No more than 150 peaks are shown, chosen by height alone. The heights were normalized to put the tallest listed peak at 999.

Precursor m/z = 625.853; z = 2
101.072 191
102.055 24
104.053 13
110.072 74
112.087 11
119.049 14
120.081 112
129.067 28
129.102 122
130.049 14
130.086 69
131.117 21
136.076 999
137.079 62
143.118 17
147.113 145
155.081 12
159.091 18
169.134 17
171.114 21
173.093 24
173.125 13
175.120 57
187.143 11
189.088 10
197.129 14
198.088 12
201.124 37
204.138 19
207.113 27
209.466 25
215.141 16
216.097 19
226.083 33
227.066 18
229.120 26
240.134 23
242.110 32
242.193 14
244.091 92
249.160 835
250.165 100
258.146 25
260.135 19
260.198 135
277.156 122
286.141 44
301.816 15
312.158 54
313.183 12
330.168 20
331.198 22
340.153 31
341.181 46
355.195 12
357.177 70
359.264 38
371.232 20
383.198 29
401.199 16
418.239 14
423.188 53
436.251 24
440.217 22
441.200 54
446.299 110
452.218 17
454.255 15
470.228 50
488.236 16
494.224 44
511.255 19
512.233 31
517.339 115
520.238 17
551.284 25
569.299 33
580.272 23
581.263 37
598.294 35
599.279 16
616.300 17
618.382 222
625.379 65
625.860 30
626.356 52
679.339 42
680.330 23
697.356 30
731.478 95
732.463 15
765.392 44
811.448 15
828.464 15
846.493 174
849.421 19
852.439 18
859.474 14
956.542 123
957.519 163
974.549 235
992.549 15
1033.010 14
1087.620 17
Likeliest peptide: KDFLETTGVLK, probability 85%
PTMs: none
Chemical formula: C57H95N13O18
Bonds covered: 5 of 10
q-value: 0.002
Organism: Rattus norvegicus
Observed mass: 1249.691 Da
Residues whose order the peaks leave open: K1-E5, T7-G8
Peaks accounted for: 147.113 is y1, 260.198 is y2, 359.264 is y3, 517.339 is y5, 618.382 is y6, 129.102 is y1-H2O, 130.086 is y1-NH3, 616.300 is b5-NH3, 102.055 is immonium E, 120.081 is immonium F

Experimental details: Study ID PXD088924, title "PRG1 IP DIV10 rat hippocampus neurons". The sample is from Rattus norvegicus. Sample details: material: primary hippocampal neurons, immunoprecipitate; time: 10 days in vitro. Digestion was done with trypsin. Instrument | Q Exactive HF-X. Fragment m/z values are singly charged equivalents where a charge could be assigned, and as recorded otherwise.